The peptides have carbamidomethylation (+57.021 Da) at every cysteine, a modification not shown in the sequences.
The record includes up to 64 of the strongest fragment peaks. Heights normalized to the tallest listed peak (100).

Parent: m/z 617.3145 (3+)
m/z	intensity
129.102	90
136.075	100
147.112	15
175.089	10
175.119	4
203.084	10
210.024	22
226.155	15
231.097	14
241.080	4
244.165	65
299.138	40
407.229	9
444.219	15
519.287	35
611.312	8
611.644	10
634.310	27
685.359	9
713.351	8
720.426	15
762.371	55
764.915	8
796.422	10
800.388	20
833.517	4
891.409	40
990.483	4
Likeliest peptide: EEASGKDYHLTLVYPK
Certainty: good
Other candidates: none close
PTMs: none | Formula: C84H128N20O27 | Precursor mass error: -2.2 ppm | Explained intensity: 55% | Bond coverage: 6 of 15 | Source protein: Regulator of nucleotide diphosphokinase (rnk, Q88CF8) | Position in protein: 65-80 | Taxon: Pseudomonas putida | Neutral mass: 1848.922 Da | Order not shown by the fragments: A3-H9, T11-V13
Explained peaks: y1-H2O+ = 129.10 | Y immonium = 136.08 | y1+ = 147.11 | y2-H2O+ = 226.16 | a2+ = 231.10 | b2-H2O+ = 241.08 | y2+ = 244.17 | y3+ = 407.23 | prec-H2O+++ = 611.31 | prec-NH3+++ = 611.64 | b13-H2O++ = 713.35 | y6+ = 720.43 | y14++ = 796.42 | y7+ = 833.52
Apparently also in the isolation window: AMMAEGQAAVEGADGSSLR (3+), giving y1+ = 175.12 | b2+ = 203.08 | y5+ = 519.29 | y6+ = 634.31 | y8+ = 762.37 | y9+ = 891.41 | y10+ = 990.48

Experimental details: Sample: Pseudomonas putida KT2440. Conditions of this sample: strain: PaW85 (KT2440 isogenic); material: whole cells; genotype: wild type; medium: M9 glucose + casamino acids; time: mid-log phase. Digestion protease: trypsin. The mass spectrometer was LTQ Orbitrap XL.